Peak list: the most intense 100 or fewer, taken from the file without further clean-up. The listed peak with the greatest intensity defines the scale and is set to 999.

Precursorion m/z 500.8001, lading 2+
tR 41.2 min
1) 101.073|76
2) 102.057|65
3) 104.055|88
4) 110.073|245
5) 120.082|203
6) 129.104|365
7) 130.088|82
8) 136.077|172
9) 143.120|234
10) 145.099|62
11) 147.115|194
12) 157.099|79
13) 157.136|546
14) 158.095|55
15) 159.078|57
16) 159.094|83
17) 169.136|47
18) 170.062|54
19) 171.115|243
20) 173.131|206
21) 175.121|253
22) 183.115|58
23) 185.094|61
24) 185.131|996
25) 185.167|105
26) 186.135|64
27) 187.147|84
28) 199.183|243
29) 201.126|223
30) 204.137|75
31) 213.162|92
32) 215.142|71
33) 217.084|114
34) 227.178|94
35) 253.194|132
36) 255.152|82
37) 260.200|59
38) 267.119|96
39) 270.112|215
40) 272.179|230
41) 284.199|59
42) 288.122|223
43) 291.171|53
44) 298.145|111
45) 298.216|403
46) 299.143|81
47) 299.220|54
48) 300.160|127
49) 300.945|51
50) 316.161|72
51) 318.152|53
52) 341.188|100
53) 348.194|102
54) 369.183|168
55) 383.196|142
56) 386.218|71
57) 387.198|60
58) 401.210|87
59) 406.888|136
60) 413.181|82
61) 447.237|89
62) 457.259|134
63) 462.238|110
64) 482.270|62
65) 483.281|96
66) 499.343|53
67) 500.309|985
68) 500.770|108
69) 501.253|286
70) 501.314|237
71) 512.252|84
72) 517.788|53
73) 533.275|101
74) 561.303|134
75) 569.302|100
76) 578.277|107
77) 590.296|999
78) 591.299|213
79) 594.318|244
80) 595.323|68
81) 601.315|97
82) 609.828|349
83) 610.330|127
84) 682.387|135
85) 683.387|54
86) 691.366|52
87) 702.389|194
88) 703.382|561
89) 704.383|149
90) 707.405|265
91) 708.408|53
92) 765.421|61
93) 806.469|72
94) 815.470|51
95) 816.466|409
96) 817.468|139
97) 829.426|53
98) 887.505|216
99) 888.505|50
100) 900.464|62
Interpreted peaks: 129.10 [y_1-H2O], 130.09 [y_1-NH3], 147.12 [y_1], 157.14 [a_2], 185.13 [b_2], 186.14 [b_2 iso1], 204.14 [y_2], 291.17 [y_3], 298.22 [b_3], 299.22 [b_3 iso1], 348.19 [y_4], 462.24 [y_5], 533.28 [y_6], 590.30 [y_7], 591.30 [y_7 iso1], 703.38 [y_8], 704.38 [y_8 iso1], 816.47 [y_9], 817.47 [y_9 iso1], 887.51 [y_10], 888.51 [y_10 iso1]
Best match: IALLGANGSGK
Certainty: confident, 99%
Calculated monoisotopic mass: 999.5713 Da; Error: +14.3 ppm; Explained intensity: 36%; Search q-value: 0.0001; Order not shown by the fragments: none
Likely co-fragmented peptide: IGIPSNNVLHANPR, charge 3, m/z 501.28; its peaks: 171.12 [b_2], 175.12 [y_1], 284.20 [b_3], 386.22 [y_3], 457.26 [y_4], 594.32 [y_5], 707.41 [y_6], 806.47 [y_7]

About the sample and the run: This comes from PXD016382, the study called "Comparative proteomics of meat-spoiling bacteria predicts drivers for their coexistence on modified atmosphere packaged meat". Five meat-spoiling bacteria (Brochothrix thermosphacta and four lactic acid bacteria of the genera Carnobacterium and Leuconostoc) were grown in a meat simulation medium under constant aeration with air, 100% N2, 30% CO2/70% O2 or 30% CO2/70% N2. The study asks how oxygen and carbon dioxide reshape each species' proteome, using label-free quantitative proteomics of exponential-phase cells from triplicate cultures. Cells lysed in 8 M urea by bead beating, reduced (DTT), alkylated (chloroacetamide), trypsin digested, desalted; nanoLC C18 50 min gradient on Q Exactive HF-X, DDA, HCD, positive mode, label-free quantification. Conditions of this sample: material: bacterial cells; medium: meat simulation medium; time: exponential growth phase. The proteins had been digested by trypsin. Instrument: Q Exactive HF-X, HCD.